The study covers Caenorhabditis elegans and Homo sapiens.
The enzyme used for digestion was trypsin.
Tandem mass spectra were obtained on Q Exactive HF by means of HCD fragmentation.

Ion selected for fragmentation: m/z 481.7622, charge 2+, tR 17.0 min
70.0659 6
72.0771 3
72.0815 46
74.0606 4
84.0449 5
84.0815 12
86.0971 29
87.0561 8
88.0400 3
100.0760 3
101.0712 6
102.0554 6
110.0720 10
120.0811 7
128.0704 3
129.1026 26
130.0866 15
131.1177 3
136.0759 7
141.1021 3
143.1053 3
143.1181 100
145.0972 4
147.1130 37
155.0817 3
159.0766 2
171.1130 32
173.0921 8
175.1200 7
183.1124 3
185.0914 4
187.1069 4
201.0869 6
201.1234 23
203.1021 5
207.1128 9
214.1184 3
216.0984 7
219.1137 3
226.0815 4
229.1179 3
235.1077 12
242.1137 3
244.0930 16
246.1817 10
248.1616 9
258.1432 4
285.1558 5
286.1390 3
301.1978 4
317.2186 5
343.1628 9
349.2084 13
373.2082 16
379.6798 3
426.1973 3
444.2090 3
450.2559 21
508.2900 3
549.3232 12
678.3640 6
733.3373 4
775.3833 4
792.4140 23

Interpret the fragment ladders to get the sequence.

With a charge of 2+, the precursor at m/z 481.7622 amounts to 961.510 Da as a neutral molecule.

y series | from C-terminus | start H2O + H+ (19.018):
y1 147.1130: +128.0952 = K
y2 248.1616: +101.0486 = T
y3 349.2084: +101.0468 = T
y4 450.2559: +101.0475 = T
y5 549.3232: +99.0673 = V
y6 678.3640: +129.0408 = E
y7 792.4140: +114.0500 = N
Step from the last y ion to MH+: 170.10 = a gap (could be A + V, or G + L/I, in either order)

In the b series, reading runs from the N-terminus and begins at a proton (1.007):
b2 171.1130: +170.1057 = a gap (could be A + V, or G + L/I, in either order)
b3 285.1558: +114.0428 = N

Partial sequence: <gap 170.1057>NEVTTTK.

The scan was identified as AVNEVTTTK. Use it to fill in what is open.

170.1057: AV, 170.106 by calculation
Peptide mass: 961.508 Da (calculated).

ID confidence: 99%
Fragment annotation:
Imm-V: 72.0815
Imm-T: 74.0606
Imm-E-H2O: 84.0449
Imm-K-NH3: 84.0815
Imm-N: 87.0561
Imm-E: 102.0554
y1-H2O: 129.1026
y1-NH3: 130.0866
a2: 143.1181
y1: 147.1130
b2: 171.1130
internal VT-H2O: 183.1124
internal TT-H2O: 185.0914
internal VT: 201.1234
internal TT: 203.1021
internal VN: 214.1184
internal NE-CO: 216.0984
internal NE-H2O: 226.0815
internal EV: 229.1179
internal NE: 244.0930
y2: 248.1616
b3: 285.1558
internal VNE: 343.1628
y3: 349.2084
internal NEVT: 444.2090
y4: 450.2559
y5: 549.3232
y6: 678.3640
y7-NH3: 775.3833
y7: 792.4140